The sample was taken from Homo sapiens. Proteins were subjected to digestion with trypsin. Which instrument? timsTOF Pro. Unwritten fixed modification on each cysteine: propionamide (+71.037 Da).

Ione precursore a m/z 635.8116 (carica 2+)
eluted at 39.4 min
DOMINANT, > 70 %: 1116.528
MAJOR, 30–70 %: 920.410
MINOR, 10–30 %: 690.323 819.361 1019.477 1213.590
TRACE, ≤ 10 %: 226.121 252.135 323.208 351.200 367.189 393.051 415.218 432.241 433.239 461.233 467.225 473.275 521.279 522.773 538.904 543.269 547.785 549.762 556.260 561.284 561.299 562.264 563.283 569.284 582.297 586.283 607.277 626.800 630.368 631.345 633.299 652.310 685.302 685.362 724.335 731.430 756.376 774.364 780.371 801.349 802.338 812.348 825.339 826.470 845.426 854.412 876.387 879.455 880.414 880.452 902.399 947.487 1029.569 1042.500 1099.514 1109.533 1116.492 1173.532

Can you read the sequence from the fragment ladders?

The precursor at m/z 635.8116 with charge 2+ has a neutral mass of 1269.609 Da.

Reading from the C-terminal end, the y series starts at water plus a proton (19.018):
y(n) 432.241: +413.223 = a gap, left open
y(n) 561.284: +129.043 = E
y(n) 690.323: +129.039 = E
y(n) 819.361: +129.038 = E
y(n) 920.410: +101.049 = T
y(n) 1019.477: +99.067 = V
y(n) 1116.528: +97.051 = P
y(n) 1213.590: +97.062 = P
MH+ - last y ion: 57.03 = G

b ions: N-terminus first, starting mass one proton (1.007):
b(n) 252.135: +251.128 = a gap, left open
b(n) 351.200: +99.065 = V

So far the sequence reads GPPVTEEE[gap 413.223], with masses in place of the unread parts.

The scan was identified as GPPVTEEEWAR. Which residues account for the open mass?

The gap of 413.223 is WAR, calculated 413.218.
Calculated mass 1269.599 Da; observed 1269.609 Da.

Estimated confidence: 99%
Fragment annotation: 252.135 -> b3 | 323.208 -> a4 | 351.200 -> b4 | 432.241 -> y3 | 543.269 -> y4-H2O | 549.762 -> y9-H2O²⁺ | 556.260 -> int(PVTEE) | 561.284 -> y4 | 563.283 -> b6-H2O | 626.800 -> precursor-H2O²⁺ | 685.302 -> int(PVTEEE) | 690.323 -> y5 | 801.349 -> y6-H2O | 802.338 -> y6-NH3 | 819.361 -> y6 | 902.399 -> y7-H2O | 920.410 -> y7 | 1019.477 -> y8 | 1099.514 -> y9-NH3 | 1116.528 -> y9 | 1213.590 -> y10